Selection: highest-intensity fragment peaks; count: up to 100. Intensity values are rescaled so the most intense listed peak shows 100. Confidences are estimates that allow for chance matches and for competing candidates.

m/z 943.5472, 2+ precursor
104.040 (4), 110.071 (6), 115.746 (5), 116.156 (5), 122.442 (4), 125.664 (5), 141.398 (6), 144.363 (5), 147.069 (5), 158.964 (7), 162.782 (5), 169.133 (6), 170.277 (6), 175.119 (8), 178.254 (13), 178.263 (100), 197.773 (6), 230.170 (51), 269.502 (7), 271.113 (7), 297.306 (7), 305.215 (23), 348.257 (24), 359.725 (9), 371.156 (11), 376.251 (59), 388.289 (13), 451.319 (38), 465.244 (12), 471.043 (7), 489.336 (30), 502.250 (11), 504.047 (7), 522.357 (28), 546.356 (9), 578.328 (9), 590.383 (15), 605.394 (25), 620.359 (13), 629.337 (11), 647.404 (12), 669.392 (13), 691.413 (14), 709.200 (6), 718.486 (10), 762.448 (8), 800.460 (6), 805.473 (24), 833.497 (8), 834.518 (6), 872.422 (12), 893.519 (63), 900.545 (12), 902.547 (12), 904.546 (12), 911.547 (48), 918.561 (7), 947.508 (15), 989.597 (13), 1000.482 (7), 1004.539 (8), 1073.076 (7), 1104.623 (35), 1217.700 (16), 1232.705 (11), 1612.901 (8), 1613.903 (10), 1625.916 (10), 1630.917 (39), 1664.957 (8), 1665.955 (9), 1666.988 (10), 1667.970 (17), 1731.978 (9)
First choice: [TMTpro]-AITGASLADIM[Oxidation]AK[TMTpro]
Estimated confidence: 99%
Elemental formula: C70[13C]14H146N16[15N]4O25S
Theoretical neutral mass: 1885.0840 Da
Explained intensity: 39%
Bonds covered: 11 of 12
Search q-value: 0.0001
From protein: Large ribosomal subunit protein eL24 (Rpl24, Q8BP67)
Protein positions: 81-93
Measured neutral mass: 1885.080 Da
Order taken from the database: A5-S6
Fragment assignments: cleaved tag at 305.215, a1 at 348.257, b1 at 376.251, y1 at 451.319, b2 at 489.336, y2 at 522.357, b3 at 590.383, y3-CH4SO at 605.394, b4 at 647.404, y3 at 669.392, b6 at 805.473, b7-H2O at 900.545, y6-CH4SO at 904.546, prec-CH4SO²⁺ at 911.547, b7 at 918.561, b8 at 989.597, b9 at 1104.623, b10 at 1217.700

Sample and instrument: The origin of the sample is Mus musculus. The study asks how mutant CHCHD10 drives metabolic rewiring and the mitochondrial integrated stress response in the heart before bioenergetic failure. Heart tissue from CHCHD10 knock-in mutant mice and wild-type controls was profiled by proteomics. The proteins were cleaved with trypsin. Fragmentation was carried out by HCD, with Orbitrap Fusion Lumos as the instrument.